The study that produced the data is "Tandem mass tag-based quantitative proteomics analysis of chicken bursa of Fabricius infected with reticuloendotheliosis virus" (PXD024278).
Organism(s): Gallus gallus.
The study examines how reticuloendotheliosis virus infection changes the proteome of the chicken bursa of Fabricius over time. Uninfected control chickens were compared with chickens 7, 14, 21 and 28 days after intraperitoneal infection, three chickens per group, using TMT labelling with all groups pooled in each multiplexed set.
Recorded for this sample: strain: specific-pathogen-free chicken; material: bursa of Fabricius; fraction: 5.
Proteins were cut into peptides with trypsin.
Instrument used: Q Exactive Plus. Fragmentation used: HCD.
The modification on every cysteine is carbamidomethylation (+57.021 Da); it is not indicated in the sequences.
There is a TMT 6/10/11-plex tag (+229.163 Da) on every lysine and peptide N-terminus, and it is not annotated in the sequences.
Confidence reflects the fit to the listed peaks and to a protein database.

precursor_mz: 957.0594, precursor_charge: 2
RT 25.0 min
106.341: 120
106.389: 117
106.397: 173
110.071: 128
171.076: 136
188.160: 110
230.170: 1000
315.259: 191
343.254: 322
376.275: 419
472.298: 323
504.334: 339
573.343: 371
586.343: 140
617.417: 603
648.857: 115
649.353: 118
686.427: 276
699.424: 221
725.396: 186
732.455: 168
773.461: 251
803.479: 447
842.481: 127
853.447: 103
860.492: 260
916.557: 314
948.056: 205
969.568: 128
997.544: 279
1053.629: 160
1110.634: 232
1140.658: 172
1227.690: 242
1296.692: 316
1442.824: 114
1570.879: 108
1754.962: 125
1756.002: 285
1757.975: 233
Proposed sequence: IETLSSHIADIQK
Reliability: firm, 99%
Modifications: only the fixed ones | Chemical formula: C79[13C]8H147N19[15N]2O26 | Theoretical neutral mass: 1912.1035 Da | Mass error: +0.4 ppm | Matched intensity: 76% | Backbone bonds with an ion: 11 of 12 | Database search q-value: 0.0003 | Protein match: Lamin-B1 (LMNB1, P14731) | Location: 299-311 | Protein's organism: Gallus gallus | Neutral mass: 1912.104 Da | Residues whose order the peaks leave open: A9-D10
Peak assignments: 110.071: immonium H, 230.170: cleaved tag, 315.259: a1, 343.254: b1, 376.275: y1, 472.298: b2, 504.334: y2, 573.343: b3, 617.417: y3, 648.857: b10^2, 649.353: b10^2 M+1, 686.427: b4, 773.461: b5, 803.479: y5, 842.481: b6-H2O, 860.492: b6, 916.557: y6, 948.056: p-H2O^2, 997.544: b7, 1053.629: y7, 1110.634: b8, 1140.658: y8, 1227.690: y9, 1296.692: b10, 1570.879: y12